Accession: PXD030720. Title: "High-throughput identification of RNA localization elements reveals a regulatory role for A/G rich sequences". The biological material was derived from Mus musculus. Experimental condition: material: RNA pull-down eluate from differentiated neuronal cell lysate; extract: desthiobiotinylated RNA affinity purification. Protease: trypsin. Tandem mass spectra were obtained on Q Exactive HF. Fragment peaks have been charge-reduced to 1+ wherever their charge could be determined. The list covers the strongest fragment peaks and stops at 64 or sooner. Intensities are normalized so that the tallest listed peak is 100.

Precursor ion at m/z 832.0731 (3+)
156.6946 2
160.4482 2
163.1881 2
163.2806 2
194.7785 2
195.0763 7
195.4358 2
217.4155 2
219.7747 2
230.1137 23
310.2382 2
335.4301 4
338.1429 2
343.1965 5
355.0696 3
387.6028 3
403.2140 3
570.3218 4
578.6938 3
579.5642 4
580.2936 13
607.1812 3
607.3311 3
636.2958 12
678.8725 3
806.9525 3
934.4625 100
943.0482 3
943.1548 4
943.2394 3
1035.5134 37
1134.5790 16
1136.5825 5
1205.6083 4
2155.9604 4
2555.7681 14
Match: TQLNLNSESSNTAVTPAWTSSASK
Probability correct: 90%
Modified residues: none | Calculated monoisotopic mass: 2493.1983 Da | Cleavages seen: 8 of 23 | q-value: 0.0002 | Source protein: MICAL-like protein 2 (Micall2, Q3TN34) | Residues: 394-417 | Precursor neutral mass: 2493.197 Da
Explained peaks: 580.29 -> y6, 934.46 -> y9, 1035.51 -> y10, 1134.58 -> y11, 1205.61 -> y12, 230.11 -> b2, 343.20 -> b3, 570.32 -> b5